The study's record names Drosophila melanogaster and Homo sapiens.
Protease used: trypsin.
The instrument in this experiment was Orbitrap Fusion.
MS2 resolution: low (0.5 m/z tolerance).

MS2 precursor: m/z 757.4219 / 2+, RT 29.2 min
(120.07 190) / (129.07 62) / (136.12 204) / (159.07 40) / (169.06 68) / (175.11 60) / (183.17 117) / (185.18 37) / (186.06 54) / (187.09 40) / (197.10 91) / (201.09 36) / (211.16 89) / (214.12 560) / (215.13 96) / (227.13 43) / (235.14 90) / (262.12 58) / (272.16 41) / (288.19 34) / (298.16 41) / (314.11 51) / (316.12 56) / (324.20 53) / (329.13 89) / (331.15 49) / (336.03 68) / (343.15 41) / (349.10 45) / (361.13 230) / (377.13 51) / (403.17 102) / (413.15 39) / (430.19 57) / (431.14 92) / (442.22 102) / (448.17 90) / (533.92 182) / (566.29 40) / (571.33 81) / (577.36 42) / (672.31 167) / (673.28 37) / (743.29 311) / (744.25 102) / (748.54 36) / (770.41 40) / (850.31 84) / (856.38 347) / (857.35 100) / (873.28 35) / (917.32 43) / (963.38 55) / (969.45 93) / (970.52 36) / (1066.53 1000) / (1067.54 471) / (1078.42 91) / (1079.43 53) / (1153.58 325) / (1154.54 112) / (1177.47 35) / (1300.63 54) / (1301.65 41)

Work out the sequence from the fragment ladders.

The neutral mass calculated from the precursor m/z 757.4219 and charge 2+ is 1512.829 Da.

y ladder, starting at 19.018 for water plus a proton, read from the C-terminus:
y1 175.11: +156.09 = R
y2 272.16: +97.05 = P
y3 329.13: +56.97 = G
y4 442.22: +113.09 = L/I
y5 571.33: +129.11 = E
y6 672.31: +100.98 = T
y7 743.29: +70.98 = A
y8 856.38: +113.09 = L/I
y9 969.45: +113.07 = L/I
y10 1066.53: +97.08 = P
y11 1153.58: +87.05 = S
y12 1300.63: +147.05 = F
MH+ exceeds the last y ion by 213.21, corresponding to a gap that may be G + R, or N + V (this step gives no order)

From a start of one proton (1.007), the b ions read from the N-terminal end:
b2 214.12: +213.11 = a gap that may be G + R, or N + V (this step gives no order)
b3 361.13: +147.01 = F
b4 448.17: +87.04 = S

These singly charged ions give only part of the sequence: [213.11]FSPLLATELGPR. L = Leu or Ile.

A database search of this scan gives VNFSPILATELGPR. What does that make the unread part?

The gap of 213.11 is VN, calculated 213.111.
Whole peptide: calculated 1512.830 Da, measured 1512.829.

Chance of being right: 0.99
Fragment ions: 120.07 is immonium F | 175.11 is y1 | 186.06 is a2 | 197.10 is b2-NH3 | 214.12 is b2 | 272.16 is y2 | 329.13 is y3 | 343.15 is b3-H2O | 361.13 is b3 | 430.19 is b4-H2O | 431.14 is b4-NH3 | 442.22 is y4 | 448.17 is b4 | 533.92 is y10++ | 571.33 is y5 | 577.36 is y11++ | 672.31 is y6 | 673.28 is y6 M+1 | 743.29 is y7 | 744.25 is y7 M+1 | 748.54 is parent-H2O++ | 856.38 is y8 | 857.35 is y8 M+1 | 969.45 is y9 | 970.52 is y9 M+1 | 1066.53 is y10 | 1067.54 is y10 M+1 | 1153.58 is y11 | 1154.54 is y11 M+1 | 1300.63 is y12 | 1301.65 is y12 M+1